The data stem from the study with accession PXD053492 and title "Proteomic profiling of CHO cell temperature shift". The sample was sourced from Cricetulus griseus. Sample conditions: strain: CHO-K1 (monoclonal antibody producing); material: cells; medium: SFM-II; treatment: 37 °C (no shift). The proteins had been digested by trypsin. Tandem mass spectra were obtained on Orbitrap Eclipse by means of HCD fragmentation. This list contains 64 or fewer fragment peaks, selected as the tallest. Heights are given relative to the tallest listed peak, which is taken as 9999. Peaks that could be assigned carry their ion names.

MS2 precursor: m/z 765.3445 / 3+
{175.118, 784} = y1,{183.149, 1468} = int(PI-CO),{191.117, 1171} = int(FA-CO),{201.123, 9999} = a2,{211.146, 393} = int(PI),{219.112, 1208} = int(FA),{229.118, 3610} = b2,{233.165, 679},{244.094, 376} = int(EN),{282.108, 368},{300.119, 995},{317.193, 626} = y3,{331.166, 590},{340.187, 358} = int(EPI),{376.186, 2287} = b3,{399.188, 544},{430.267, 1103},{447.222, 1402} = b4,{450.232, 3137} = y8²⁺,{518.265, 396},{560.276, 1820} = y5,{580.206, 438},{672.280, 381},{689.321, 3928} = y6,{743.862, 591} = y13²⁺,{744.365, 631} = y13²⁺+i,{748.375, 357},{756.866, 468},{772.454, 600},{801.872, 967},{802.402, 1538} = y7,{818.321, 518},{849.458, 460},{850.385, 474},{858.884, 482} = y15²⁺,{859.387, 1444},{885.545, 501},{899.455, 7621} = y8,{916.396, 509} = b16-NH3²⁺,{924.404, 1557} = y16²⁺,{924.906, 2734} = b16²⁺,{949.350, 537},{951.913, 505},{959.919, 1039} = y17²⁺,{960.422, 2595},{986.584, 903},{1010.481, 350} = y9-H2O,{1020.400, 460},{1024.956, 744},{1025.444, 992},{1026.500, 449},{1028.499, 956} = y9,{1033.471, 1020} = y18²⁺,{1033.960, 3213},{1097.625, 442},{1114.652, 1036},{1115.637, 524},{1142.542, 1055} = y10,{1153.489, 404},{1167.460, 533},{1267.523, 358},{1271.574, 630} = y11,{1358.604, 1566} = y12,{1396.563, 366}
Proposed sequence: DIFAMDDKSENEPIENEAAR (0.99)
Modified residues: none | Elemental formula: C95H148N26O38S | Precursor error: -2.3 ppm | Share of listed intensity explained: 68% | Backbone bonds with an ion: 16 of 19 | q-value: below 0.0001 | Residues whose order the peaks leave open: D1-I2